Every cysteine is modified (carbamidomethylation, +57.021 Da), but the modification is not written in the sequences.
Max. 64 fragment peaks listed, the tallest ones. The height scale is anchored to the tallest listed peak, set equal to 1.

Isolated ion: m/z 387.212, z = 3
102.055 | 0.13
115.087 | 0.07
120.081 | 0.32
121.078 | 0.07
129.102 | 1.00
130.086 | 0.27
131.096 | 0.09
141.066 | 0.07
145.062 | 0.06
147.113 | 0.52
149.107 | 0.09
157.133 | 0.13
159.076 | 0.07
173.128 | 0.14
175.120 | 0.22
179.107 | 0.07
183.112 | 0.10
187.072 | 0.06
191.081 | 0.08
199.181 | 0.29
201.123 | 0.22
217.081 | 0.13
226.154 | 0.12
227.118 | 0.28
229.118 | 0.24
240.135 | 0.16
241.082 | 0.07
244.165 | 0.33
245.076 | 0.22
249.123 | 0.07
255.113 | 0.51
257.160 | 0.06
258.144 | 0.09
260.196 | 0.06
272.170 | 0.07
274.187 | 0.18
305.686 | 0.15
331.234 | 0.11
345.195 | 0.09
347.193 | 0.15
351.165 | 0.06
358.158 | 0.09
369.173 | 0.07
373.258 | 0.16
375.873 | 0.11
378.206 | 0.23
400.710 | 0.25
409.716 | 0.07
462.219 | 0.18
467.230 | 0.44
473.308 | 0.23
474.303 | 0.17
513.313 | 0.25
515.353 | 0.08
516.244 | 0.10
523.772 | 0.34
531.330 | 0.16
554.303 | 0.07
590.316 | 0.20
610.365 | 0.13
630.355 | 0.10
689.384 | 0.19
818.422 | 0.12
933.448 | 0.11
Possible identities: {"ILDEVKDAEK": "99%"}
Mods: none
Elemental formula: C50H86N12O19
Monoisotopic mass: 1158.6132 Da
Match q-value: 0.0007
Source protein: Uncharacterized protein (LOC112286755, A0A2K1K4M2)
Protein positions: 172-181
Organism: Physcomitrium patens
Neutral mass: 1158.614 Da
Residues the ladder does not order: A8-E9
Identified fragments: 147.11 y1; 347.19 y3; 462.22 y4; 590.32 y5; 689.38 y6; 345.20 y6²⁺; 818.42 y7; 409.72 y7²⁺; 933.45 y8; 467.23 y8²⁺; 523.77 y9²⁺; 129.10 y1-H2O; 130.09 y1-NH3; 258.14 y2-H2O; 400.71 y7-H2O²⁺; 199.18 a2; 358.16 LDE internal; 102.06 Imm-E

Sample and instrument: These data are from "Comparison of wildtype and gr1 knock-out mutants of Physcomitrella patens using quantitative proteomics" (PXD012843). The specimen is from Physcomitrium patens. The study asks how loss of the plastid/mitochondrial glutathione reductase GR1 affects the moss proteome and redox balance. Wild-type background (redox sensor line) and gr1 knockout protonema were metabolically labelled with 15N and mixed, under low light or after 1 h of high light, with one label swap per light condition. Sample details: material: protonema; treatment: high light; time: 1 h; mixed genotypes: wild type background (plastid roGFP2 sensor line) and gr1 knockout. Protease used: trypsin. Which instrument and fragmentation? Q Exactive and HCD.